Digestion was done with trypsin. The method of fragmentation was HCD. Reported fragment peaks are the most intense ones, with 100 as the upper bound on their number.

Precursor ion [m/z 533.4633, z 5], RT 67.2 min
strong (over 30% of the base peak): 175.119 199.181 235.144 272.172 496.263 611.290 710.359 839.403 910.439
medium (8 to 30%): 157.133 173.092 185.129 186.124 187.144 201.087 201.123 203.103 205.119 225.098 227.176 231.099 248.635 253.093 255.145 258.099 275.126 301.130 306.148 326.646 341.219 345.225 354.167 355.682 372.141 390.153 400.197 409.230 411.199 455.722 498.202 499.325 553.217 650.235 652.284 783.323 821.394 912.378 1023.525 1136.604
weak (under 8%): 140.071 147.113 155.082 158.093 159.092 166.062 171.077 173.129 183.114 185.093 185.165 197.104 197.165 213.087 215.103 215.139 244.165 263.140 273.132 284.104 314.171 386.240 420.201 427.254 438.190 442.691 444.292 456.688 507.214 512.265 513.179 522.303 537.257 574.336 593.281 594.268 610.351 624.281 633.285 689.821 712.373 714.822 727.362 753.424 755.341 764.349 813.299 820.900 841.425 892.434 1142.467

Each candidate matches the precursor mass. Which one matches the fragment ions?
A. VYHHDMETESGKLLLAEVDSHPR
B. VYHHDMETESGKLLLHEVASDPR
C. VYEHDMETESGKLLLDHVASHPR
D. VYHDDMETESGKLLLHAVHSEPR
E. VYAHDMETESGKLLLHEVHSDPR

The peptide is VYHHDMETESGKLLLAEVDSHPR (A). A count of matched b and y ions gives 29 for A, 20 for B, 7 for C, 4 for D and 9 for E.

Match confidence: 0.99
Fragment matches: 157.133 is int LA-28; 158.093 is y1-17; 173.092 is int AE-28; 175.119 is y1; 185.129 is int LA; 186.124 is int GK; 197.104 is int SH-28; 199.181 is int LL-28; 201.087 is int AE; 203.103 is int ET-28; 205.119 is y3(2+); 213.087 is int ET-18; 215.103 is int VD; 225.098 is int SH; 227.176 is int LL; 231.099 is int ET; 235.144 is a2; 248.635 is y4(2+); 253.093 is int HD; 255.145 is y2-17; 263.140 is b2; 272.172 is y2; 273.132 is int YH-28; 275.126 is int HH; 301.130 is int YH; 306.148 is y5(2+); 314.171 is int LAE; 326.646 is b5(2+); 355.682 is y6(2+); 386.240 is int SGKL; 390.153 is int HHD; 400.197 is b3; 409.230 is y3; 411.199 is y7-18(2+); 420.201 is y7(2+); 427.254 is int LLAE; 438.190 is int YHH; 455.722 is y8(2+); 456.688 is b7(2+); 496.263 is y4; 498.202 is b8-18(2+); 507.214 is b8(2+); 512.265 is y9(2+); 513.179 is int HDME; 537.257 is b4; 553.217 is int YHHD; 593.281 is y5-18; 594.268 is y5-17; 611.290 is y5; 652.284 is b5; 710.359 is y6; 755.341 is b13-18(2+); 764.349 is b13(2+); 783.323 is b6; 820.900 is b14(2+); 821.394 is y7-18; 839.403 is y7; 892.434 is y8-18; 910.439 is y8; 912.378 is b7; 1023.525 is y9; 1136.604 is y10; 1142.467 is b9